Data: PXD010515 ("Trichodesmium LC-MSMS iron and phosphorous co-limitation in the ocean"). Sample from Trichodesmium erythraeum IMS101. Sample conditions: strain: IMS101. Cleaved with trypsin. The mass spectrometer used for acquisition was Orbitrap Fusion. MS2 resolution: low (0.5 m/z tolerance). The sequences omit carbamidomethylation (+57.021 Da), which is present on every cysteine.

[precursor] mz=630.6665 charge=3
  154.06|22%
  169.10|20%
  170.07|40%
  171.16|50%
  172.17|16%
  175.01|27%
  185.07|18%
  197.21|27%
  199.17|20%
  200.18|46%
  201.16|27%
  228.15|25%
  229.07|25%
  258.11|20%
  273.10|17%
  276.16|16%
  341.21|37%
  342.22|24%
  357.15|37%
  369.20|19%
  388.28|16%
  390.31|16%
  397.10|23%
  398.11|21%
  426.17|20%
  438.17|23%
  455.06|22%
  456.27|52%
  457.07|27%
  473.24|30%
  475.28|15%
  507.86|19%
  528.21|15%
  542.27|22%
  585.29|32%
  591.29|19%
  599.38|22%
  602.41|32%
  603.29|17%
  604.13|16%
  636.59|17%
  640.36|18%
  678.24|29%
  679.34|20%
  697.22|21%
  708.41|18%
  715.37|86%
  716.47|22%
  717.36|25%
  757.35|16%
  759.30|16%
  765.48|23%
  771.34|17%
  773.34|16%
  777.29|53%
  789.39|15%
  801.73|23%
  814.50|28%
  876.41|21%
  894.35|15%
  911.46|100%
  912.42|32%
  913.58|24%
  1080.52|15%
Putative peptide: NLLPMQFGLVVSEWEK (high)
Mods: none | Precursor error: +1.0 ppm | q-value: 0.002 | From protein: Gas vesicle synthesis GvpLGvpF (Tery_2339, Q112L5)
What each peak is:
y(2)	276.16
y(4)	591.29
y(5)	678.24
y(6)	777.29
y(7)	876.41
b(2)	228.15
b(3)	341.21
b(3)²⁺	171.16
b(4)	438.17
b(6)	697.22
b(9)²⁺	507.86
b(13)²⁺	715.37
y(2)-H2O	258.11
y(6)-H2O	759.30
a(2)	200.18